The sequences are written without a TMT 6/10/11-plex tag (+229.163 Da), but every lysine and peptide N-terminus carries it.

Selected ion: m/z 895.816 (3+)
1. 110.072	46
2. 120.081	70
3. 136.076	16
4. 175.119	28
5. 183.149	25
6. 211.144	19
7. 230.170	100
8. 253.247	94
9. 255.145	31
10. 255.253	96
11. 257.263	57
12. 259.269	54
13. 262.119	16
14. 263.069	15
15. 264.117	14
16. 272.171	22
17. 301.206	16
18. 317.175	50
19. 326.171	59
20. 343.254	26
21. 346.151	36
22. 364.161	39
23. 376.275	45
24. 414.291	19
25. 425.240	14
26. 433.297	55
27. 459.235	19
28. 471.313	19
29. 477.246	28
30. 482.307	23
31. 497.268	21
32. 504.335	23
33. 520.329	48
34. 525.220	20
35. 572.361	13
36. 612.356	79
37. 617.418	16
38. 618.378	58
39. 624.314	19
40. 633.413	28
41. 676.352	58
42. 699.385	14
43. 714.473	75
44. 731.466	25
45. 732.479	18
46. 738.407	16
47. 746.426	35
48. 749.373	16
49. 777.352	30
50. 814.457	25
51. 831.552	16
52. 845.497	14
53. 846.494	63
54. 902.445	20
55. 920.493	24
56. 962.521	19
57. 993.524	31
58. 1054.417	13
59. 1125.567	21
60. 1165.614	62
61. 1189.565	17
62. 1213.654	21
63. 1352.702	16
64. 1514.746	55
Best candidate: AIGFIDM(+15.99)MIDYSIANAPLQK [99%]
Monoisotopic mass: 2684.4323 Da; Backbone bonds with an ion: 11 of 19; Order taken from the database: M8-A16
Peak identities: 120.081: F immonium | 136.076: Y immonium | 230.170: intact tag | 301.206: b1 | 376.275: y1 | 414.291: b2 | 471.313: b3 | 504.335: y2 | 617.418: y3 | 618.378: b4 | 714.473: y4 | 731.466: b5 | 846.494: b6 | 993.524: b7

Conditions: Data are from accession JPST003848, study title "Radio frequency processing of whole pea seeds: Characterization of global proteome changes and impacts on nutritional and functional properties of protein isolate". Taxon: Lathyrus oleraceus subsp. oleraceus. Sample details: material: seed protein isolate. Digested with trypsin. Source instrument: Q Exactive.